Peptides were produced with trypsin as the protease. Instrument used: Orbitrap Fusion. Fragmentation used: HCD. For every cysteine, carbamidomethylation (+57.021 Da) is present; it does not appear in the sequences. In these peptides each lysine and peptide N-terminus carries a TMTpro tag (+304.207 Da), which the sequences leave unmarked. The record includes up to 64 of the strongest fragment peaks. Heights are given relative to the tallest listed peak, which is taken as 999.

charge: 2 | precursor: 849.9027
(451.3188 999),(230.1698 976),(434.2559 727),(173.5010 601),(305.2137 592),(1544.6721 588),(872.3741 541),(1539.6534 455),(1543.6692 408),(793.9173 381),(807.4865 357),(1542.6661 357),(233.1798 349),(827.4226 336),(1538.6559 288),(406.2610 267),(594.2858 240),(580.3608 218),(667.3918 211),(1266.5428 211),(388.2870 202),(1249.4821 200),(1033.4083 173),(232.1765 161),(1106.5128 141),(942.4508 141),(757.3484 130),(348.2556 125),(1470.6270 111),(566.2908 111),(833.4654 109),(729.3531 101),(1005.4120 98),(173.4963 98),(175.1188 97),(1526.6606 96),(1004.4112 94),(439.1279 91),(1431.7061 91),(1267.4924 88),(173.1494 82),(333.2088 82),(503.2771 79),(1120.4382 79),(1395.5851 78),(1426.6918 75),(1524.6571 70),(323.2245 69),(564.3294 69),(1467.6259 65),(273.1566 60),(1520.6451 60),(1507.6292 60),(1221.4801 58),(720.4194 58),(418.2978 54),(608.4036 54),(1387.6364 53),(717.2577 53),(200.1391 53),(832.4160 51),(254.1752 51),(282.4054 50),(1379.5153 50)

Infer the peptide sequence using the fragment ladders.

The neutral mass of the precursor (m/z 849.9027, 2+) is 1697.791 Da.

y series, read from the C-terminus, beginning at water plus a proton (19.018):
y1 451.3188: +432.3010 = K(+304.21)
y2 580.3608: +129.0420 = E
y3 667.3918: +87.0310 = S
y4 827.4226: +160.0308 = C(+57.02)
y5 942.4508: +115.0282 = D
Interval from the last y ion to the full peptide (MH+): 756.35 = a gap, not read here

b ladder, starting at 1.007 for a proton, read from the N-terminus:
b1 434.2559: +433.2486 = E with the terminal +304.21
b2 594.2858: +160.0299 = C(+57.02)
b3 757.3484: +163.0626 = Y
b4 872.3741: +115.0257 = D

The matched peptide reads ECYDCSEK and has a calculated mass of 1697.789 Da.

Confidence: 0.99
Identified fragments: y1 = 451.32, b1 = 434.26, intact tag = 305.21, b4 = 872.37, y4 = 827.42, a1 = 406.26, b2 = 594.29, y2 = 580.36, y3 = 667.39, y5 = 942.45, b3 = 757.35, a2 = 566.29, a3 = 729.35, int CYD = 439.13